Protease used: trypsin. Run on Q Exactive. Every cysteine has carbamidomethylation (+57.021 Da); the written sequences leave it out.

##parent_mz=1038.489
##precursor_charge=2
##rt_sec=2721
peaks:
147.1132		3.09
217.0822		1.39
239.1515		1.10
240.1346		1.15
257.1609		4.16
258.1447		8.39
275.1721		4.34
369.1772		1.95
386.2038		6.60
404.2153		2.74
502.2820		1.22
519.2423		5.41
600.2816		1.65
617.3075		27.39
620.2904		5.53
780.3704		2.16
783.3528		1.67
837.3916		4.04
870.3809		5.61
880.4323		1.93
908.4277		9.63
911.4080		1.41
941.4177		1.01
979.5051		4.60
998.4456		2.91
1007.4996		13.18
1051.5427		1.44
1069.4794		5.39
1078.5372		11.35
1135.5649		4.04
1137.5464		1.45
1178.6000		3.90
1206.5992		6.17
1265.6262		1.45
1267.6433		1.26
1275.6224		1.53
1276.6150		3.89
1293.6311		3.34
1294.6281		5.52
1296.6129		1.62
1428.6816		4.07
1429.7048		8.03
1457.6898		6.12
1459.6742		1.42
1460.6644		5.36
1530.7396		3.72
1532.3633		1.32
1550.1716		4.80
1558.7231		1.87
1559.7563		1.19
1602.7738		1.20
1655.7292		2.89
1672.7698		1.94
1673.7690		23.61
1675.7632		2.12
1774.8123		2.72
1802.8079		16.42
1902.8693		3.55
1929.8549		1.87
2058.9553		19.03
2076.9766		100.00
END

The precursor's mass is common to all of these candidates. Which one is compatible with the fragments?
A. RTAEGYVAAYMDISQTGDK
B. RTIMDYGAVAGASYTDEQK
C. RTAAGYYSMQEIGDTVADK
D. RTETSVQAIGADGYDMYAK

Choice B (RTIMDYGAVAGASYTDEQK).

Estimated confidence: firm, 99%
Ion assignments:
147.11 → y1
257.16 → y2-H2O
258.14 → y2-NH3
275.17 → y2
386.20 → y3-H2O
404.22 → y3
502.28 → b4
519.24 → y4
600.28 → b5-NH3
617.31 → b5
620.29 → y5
780.37 → b6
783.35 → y6
837.39 → b7
870.38 → y7
880.43 → a8
908.43 → b8
941.42 → y8
979.51 → a9
998.45 → y9
1007.50 → b9
1069.48 → y10
1078.54 → b10
1135.56 → b11
1178.60 → a12
1206.60 → b12
1265.63 → a13
1275.62 → b13-H2O
1276.62 → b13-NH3
1293.63 → b13
1296.61 → y13
1459.67 → y14
1655.73 → b16-NH3
1672.77 → b16
1929.85 → b18